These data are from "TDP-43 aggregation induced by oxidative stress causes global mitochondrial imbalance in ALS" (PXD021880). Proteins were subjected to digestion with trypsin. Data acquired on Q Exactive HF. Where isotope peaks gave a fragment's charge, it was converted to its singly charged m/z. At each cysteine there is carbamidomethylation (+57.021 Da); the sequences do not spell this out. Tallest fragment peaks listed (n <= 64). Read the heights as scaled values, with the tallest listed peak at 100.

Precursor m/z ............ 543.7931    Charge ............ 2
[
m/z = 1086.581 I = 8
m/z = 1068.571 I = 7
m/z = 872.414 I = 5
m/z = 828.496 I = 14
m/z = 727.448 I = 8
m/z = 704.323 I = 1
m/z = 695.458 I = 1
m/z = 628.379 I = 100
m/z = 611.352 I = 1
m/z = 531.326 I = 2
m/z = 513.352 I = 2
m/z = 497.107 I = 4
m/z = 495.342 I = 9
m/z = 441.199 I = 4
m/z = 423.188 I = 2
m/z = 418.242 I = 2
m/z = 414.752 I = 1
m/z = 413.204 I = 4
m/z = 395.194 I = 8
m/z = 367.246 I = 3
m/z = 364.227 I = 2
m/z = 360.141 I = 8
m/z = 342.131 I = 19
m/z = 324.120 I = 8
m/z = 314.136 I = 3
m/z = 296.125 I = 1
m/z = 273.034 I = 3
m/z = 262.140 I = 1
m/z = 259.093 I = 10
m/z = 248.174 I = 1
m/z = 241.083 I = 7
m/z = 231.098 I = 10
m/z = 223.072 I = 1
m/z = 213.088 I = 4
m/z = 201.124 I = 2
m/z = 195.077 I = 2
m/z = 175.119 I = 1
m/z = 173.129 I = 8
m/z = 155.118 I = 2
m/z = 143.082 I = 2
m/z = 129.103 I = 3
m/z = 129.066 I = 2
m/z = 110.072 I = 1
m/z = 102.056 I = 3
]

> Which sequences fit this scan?
- EETVPLRKD, confident

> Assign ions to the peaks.
102.056 a1
173.129 internal TV-28
201.124 internal TV
231.098 a2
241.083 b2-18
259.093 b2
262.140 y2
342.131 b3-18
360.141 b3
364.227 y6^2+
367.246 internal PLR
414.752 y7^2+
418.242 y3
441.199 b4-18
495.342 internal PLRK
531.326 y4
611.352 y5-17
628.379 y5
727.448 y6
828.496 y7
1086.581 precursor

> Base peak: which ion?
Identity of m/z 628.379: y5 - the last 5 residues (PLRKD), charge 1+.